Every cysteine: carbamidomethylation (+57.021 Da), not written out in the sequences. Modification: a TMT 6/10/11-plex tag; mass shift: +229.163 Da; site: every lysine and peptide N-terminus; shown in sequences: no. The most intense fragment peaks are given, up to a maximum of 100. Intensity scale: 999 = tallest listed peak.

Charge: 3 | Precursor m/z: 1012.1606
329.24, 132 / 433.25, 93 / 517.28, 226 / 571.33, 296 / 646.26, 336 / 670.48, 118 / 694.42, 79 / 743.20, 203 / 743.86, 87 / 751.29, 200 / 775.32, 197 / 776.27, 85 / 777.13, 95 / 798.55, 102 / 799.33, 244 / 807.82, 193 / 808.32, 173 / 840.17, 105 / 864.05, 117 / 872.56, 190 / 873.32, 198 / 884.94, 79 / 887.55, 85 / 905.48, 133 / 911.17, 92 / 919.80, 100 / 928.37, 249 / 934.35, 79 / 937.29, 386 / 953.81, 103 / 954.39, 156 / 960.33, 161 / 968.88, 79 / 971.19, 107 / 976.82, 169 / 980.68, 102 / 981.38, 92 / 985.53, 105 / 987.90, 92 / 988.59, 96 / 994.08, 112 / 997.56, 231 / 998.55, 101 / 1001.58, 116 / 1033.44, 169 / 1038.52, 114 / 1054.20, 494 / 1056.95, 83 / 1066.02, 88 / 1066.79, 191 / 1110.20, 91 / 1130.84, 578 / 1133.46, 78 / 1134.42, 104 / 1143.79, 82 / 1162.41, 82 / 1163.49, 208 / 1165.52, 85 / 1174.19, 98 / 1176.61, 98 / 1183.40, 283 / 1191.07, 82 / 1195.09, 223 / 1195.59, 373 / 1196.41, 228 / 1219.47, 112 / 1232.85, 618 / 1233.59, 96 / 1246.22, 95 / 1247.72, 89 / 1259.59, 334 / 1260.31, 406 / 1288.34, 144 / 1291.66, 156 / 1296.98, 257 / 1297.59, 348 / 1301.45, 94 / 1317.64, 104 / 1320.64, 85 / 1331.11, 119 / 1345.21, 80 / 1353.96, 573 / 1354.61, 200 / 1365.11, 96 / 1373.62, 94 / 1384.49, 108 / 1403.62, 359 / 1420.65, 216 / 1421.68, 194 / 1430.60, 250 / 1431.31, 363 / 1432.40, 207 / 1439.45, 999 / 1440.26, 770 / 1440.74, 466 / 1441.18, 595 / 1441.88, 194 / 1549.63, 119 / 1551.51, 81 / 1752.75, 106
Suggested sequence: VIEVEESIKEEEEEEEEGGGGGGR, 0.99
Mods: only the fixed ones
Molecular formula: C120[13C]8H206N30[15N]2O52
Monoisotopic mass: 3033.4668 Da
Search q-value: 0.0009
Matched peaks: 329.24: b1, 517.28: y7, 571.33: b3, 646.26: y8, 670.48: b4, 775.32: y9 or y15 2+, 799.33: b5, 872.56: b11 2+, 937.29: b12 2+, 953.81: y16 2+, 997.56: b7-H2O, 998.55: b7-H2O 13C, 1001.58: b13 2+ or y17-H2O 2+, 1033.44: y11, 1054.20: y18 2+, 1066.02: b14 2+, 1130.84: b15 2+, 1162.41: y12, 1183.40: y20 2+, 1195.59: b16 2+, 1232.85: y21 2+, 1259.59: b17 2+, 1288.34: b18 2+ or y22-H2O 2+, 1291.66: y13, 1296.98: y22 2+, 1353.96: y23 2+, 1373.62: b21 2+, 1420.65: y14, 1421.68: y14 13C, 1430.60: b23 2+, 1549.63: y15

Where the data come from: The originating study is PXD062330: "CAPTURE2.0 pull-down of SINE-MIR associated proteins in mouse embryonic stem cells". Biological source: Mus musculus. Conditions of this sample: strain: embryonic stem cells; material: cells; extract: CAPTURE2.0 biotin pull-down (biotinylated dCas9 with MIR-targeting sgRNAs). Digestion enzyme: trypsin. MS/MS on Orbitrap Eclipse, fragmentation by CID. Fragments were measured at unit resolution, so match them within 0.5 m/z.